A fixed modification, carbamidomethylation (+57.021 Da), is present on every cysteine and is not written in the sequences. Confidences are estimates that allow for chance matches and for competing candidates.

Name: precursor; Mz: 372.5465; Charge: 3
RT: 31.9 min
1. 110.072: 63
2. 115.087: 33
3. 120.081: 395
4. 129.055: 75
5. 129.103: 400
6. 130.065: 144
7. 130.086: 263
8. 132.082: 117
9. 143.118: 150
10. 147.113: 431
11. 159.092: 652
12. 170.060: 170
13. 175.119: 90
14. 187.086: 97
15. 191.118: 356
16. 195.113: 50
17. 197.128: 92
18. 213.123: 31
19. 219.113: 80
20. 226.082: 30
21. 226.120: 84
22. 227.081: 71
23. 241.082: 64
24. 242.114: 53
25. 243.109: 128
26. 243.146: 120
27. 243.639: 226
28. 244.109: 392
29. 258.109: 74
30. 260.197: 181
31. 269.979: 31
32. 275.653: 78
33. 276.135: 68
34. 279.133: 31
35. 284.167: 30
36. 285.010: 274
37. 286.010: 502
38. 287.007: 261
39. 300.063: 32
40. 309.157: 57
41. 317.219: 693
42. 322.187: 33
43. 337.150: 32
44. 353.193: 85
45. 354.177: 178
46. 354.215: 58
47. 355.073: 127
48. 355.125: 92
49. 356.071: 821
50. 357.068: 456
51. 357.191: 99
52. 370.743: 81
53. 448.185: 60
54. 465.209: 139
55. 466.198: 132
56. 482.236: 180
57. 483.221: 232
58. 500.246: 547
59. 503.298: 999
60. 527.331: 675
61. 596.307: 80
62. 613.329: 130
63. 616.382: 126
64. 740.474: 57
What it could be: {"KNQEIWGIK": "99%"}
Modified residues: none | Theoretical neutral mass: 1114.6135 Da | Explained intensity: 50% | Cleavages seen: 6 of 8
Matched peaks: {"y(1)-18": 129.10, "y(1)-17": 130.09, "y(1)": 147.11, "imm W": 159.09, "b(2)-17": 226.12, "b(4)-17^2": 242.11, "internal-NQ": 243.11, "b(2)": 243.15, "y(4)-17^2": 243.64, "internal-WG": 244.11, "internal-QE": 258.11, "y(2)": 260.20, "y(3)": 317.22, "b(3)-18": 353.19, "b(3)-17": 354.18, "internal-IWG": 357.19, "b(4)-18": 482.24, "b(4)-17": 483.22, "b(4)": 500.25, "y(4)": 503.30, "b(5)-17": 596.31, "b(5)": 613.33, "y(5)": 616.38}

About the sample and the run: Sample origin: Homo sapiens. The sample was digested using trypsin. The data were collected using HCD fragmentation.